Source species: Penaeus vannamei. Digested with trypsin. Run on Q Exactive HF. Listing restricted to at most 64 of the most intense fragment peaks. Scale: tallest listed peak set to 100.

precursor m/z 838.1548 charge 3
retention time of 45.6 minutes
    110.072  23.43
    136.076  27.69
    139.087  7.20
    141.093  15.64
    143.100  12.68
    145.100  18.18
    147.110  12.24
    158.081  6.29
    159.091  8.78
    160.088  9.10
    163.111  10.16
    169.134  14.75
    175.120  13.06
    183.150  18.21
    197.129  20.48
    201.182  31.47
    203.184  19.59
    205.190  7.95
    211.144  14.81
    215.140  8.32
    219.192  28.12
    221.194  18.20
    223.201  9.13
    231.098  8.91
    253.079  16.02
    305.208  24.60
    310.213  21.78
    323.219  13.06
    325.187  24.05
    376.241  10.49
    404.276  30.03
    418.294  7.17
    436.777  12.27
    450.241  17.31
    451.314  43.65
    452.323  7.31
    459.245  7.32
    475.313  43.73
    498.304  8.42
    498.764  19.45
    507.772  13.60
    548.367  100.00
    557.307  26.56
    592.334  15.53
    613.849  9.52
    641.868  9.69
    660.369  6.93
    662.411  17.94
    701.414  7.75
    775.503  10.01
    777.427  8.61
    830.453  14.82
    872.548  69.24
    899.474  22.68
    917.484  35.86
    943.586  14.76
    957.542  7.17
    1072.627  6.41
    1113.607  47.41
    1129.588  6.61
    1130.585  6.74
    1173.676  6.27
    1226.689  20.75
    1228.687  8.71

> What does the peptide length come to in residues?
Residues: 18.

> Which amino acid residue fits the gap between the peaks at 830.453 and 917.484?
A difference of 87.031 is observed; it matches serine (S), residue mass 87.032.

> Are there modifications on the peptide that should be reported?
Yes, the peptide bears an iTRAQ 8-plex tag on the N-terminus and an iTRAQ 8-plex tag on K18.

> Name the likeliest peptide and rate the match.
[iTRAQ8plex]-VAPEESPVLLTEAPLNPK[iTRAQ8plex], probability 0.99

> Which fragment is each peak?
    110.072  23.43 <unknown>
    136.076  27.69 <unknown>
    139.087  7.20 <unknown>
    141.093  15.64 <unknown>
    143.100  12.68 <unknown>
    145.100  18.18 <unknown>
    147.110  12.24 <unknown>
    158.081  6.29 <unknown>
    159.091  8.78 <unknown>
    160.088  9.10 <unknown>
    163.111  10.16 <unknown>
    169.134  14.75 <internal PV-CO>
    175.120  13.06 <unknown>
    183.150  18.21 <internal PL-CO>
    197.129  20.48 <internal PV>
    201.182  31.47 <unknown>
    203.184  19.59 <unknown>
    205.190  7.95 <unknown>
    211.144  14.81 <internal PL>
    215.140  8.32 <internal LT>
    219.192  28.12 <unknown>
    221.194  18.20 <unknown>
    223.201  9.13 <unknown>
    231.098  8.91 <internal TE>
    253.079  16.02 <unknown>
    305.208  24.60 <unknown>
    310.213  21.78 <internal PVL>
    323.219  13.06 <unknown>
    325.187  24.05 <internal PLN>
    376.241  10.49 <unknown>
    404.276  30.03 <b1>
    418.294  7.17 <unknown>
    436.777  12.27 <y5++>
    450.241  17.31 <unknown>
    451.314  43.65 <y1>
    452.323  7.31 <unknown>
    459.245  7.32 <unknown>
    475.313  43.73 <b2>
    498.304  8.42 <unknown>
    498.764  19.45 <unknown>
    507.772  13.60 <unknown>
    548.367  100.00 <y2>
    557.307  26.56 <unknown>
    592.334  15.53 <unknown>
    613.849  9.52 <unknown>
    641.868  9.69 <unknown>
    660.369  6.93 <unknown>
    662.411  17.94 <y3>
    701.414  7.75 <b4>
    775.503  10.01 <y4>
    777.427  8.61 <unknown>
    830.453  14.82 <b5>
    872.548  69.24 <y5>
    899.474  22.68 <b6-H2O>
    917.484  35.86 <b6>
    943.586  14.76 <y6>
    957.542  7.17 <unknown>
    1072.627  6.41 <y7>
    1113.607  47.41 <b8>
    1129.588  6.61 <unknown>
    1130.585  6.74 <unknown>
    1173.676  6.27 <y8>
    1226.689  20.75 <b9>
    1228.687  8.71 <unknown>

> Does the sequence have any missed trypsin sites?
No.

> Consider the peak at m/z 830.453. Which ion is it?
For m/z 830.453, the assignment is b5: the first 5 residues (VAPEE), charge 1+.

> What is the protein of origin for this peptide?
Cardiac muscle actin (C7M84_001131, A0A3R7N8I3), residues 452 to 469 (shared; other genes: 31).